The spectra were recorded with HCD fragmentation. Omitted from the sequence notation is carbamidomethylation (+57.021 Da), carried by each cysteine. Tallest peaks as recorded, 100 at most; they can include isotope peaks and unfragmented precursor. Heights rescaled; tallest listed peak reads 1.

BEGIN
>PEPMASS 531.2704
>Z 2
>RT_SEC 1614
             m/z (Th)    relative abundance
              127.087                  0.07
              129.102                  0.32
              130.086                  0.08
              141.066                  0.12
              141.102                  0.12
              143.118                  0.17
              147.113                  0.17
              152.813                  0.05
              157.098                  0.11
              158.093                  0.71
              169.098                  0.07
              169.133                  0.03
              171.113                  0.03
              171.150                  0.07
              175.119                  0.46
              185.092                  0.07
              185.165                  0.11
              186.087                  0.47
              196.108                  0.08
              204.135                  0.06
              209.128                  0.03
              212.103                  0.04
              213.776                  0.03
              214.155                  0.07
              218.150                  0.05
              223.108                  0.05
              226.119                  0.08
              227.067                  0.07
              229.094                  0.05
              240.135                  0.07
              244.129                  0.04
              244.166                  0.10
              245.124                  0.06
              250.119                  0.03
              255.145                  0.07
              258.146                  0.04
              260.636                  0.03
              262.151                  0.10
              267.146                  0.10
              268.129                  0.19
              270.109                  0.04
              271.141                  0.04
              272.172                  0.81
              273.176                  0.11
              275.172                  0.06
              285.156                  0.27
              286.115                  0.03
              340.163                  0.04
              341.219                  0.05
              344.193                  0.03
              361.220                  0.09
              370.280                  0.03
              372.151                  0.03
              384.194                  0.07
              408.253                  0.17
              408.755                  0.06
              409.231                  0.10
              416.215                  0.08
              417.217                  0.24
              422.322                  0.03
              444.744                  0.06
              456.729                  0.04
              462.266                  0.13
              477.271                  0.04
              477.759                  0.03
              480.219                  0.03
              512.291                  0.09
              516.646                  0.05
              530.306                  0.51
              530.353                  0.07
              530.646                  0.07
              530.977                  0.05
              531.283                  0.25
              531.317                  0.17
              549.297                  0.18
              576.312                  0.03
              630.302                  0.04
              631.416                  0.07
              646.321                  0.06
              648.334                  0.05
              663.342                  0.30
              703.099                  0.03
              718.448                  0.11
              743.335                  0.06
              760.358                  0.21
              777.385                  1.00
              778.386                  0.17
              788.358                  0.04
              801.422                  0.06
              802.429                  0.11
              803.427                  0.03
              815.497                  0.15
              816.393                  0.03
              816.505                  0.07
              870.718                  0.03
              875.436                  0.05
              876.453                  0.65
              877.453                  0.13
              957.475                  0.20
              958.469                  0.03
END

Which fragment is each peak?
  777.385 y(7)
  158.093 a(2)
  876.453 y(8)
  186.087 b(2)
  175.119 y(1)
  663.342 y(6)
  285.156 b(3)
  760.358 y(7)-NH3
  268.129 b(3)-NH3
  549.297 y(5)
  778.386 y(7) 13C
  143.118 int AV-CO
  877.453 y(8) 13C
  462.266 y(4)
  262.151 y(2)
  267.146 b(3)-H2O
  361.220 y(3)
  646.321 y(6)-NH3
  245.124 y(2)-NH3
  229.094 int NN
  171.113 int AV
  344.193 y(3)-NH3

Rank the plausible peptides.
1. NAVNNSTVSR [99%]

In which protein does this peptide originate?
Plexin-A4 (PLXNA4, Q9HCM2), residues 1606 to 1615.